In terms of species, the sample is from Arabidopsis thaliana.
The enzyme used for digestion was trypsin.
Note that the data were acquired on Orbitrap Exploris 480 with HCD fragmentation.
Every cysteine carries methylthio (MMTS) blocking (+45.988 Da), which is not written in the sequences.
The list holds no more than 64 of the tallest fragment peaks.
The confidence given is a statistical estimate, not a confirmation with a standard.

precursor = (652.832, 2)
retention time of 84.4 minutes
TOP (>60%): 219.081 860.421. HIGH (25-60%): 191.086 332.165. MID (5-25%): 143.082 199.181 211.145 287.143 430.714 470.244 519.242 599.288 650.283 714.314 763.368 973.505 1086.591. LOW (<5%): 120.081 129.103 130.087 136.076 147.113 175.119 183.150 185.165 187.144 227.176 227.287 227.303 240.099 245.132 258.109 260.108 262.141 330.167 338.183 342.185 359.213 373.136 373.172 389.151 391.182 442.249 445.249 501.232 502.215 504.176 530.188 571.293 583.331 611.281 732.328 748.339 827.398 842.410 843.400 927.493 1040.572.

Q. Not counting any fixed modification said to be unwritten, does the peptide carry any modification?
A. Nope.

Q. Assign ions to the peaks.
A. y1-H2O (129.10); y1-NH3 (130.09); y1 (147.11); int. IP-CO (183.15); a2 (191.09); int. II-CO (199.18); int. IP (211.15); b2 (219.08); int. II (227.18); int. QE-H2O (240.10); int. MI (245.13); int. QE (258.11); int. MQ (260.11); y2 (262.14); b3 (332.17); int. PLM (342.19); int. QED (373.14); y3-H2O (373.17); int. MQE (389.15); y3 (391.18); y7++ (430.71); b4 (445.25); int. PLMQ (470.24); y4-H2O (501.23); y4-NH3 (502.22); int. MQED (504.18); y4 (519.24); int. PLMQE (599.29); y5 (650.28); int. PLMQED (714.31); y6 (763.37); y7-H2O (842.41); y7-NH3 (843.40); y7 (860.42); y8 (973.51); y9 (1086.59)

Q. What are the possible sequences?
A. SMIIPLMQEDK 99%

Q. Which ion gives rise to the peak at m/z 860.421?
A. Ion y7 is the peak at m/z 860.421: the last 7 residues (PLMQEDK), charge 1+.

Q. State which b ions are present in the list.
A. b2, b3 and b4.

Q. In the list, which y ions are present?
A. y1, y2, y3, y4, y5, y6, y7, y8 and y9.

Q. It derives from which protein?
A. Peroxisomal fatty acid beta-oxidation multifunctional protein MFP2 (MFP2, Q9ZPI5), residues 565 to 575; the same sequence is also encoded elsewhere (other genes: 2).